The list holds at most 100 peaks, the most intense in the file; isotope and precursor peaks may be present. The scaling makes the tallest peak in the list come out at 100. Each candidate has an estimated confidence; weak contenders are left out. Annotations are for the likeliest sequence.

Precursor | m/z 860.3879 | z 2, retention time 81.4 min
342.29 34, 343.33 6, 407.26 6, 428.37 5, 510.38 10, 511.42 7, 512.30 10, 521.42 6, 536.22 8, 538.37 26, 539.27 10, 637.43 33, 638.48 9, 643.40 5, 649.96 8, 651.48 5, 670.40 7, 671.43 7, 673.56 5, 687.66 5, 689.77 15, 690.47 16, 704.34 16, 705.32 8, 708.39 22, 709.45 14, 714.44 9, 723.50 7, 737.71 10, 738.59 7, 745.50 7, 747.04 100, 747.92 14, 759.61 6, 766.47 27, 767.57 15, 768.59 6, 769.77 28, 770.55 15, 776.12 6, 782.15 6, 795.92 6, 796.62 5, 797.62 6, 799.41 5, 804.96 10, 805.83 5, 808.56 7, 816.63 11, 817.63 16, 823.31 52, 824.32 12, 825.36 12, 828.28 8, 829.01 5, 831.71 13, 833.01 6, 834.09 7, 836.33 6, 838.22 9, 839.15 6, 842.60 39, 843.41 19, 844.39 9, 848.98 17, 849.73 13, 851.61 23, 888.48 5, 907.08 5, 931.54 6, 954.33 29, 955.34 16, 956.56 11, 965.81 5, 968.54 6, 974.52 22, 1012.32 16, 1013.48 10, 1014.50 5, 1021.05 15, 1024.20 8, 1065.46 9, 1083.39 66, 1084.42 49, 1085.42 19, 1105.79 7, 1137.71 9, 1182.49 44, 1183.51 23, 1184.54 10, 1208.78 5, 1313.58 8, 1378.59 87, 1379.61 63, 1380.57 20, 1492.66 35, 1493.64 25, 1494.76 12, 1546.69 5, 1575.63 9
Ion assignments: 407.26 y3, 536.22 y4, 708.39 y6, 823.31 y7, 954.33 y8, 1083.39 y9, 1182.49 y10, 1378.59 y12, 689.77 y12^2, 1492.66 y13, 747.04 y13^2, 342.29 b3, 538.37 b5, 637.43 b6, 766.47 b7, 1184.54 b11, 1313.58 b12, 1065.46 y9-H2O, 1546.69 y14-NH3, 521.42 b5-NH3, 510.38 a5, 851.61 precursor-H2O^2, 539.27 b5 isotope, 638.48 b6 isotope, 767.57 b7 isotope, 824.32 y7 isotope, 955.34 y8 isotope, 1084.42 y9 isotope, 1183.51 y10 isotope, 1379.61 y12 isotope, 1493.64 y13 isotope
Peptide call: [+57.0215]-VANPVVEMDGDEMTR
Conf.: probable, 85%
Modifications: carbamidomethylation on the N-terminus
Monoisotopic mass: 1718.7604 Da
Precursor mass error: +0.5 ppm
Explained intensity: 56%
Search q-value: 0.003
Precursor neutral mass: 1718.761 Da

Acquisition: The biological source of the sample is Magallana gigas. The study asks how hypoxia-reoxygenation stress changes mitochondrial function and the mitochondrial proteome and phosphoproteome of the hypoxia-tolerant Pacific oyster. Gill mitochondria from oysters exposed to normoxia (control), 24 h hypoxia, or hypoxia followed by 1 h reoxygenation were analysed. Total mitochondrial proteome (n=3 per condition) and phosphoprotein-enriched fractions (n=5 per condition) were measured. Sample conditions: material: gill mitochondria; extract: phosphoprotein-enriched mitochondrial proteins. The protease here was trypsin. MS2 fragmentation method: CID. The fragment scans are low resolution (about ±0.5 m/z).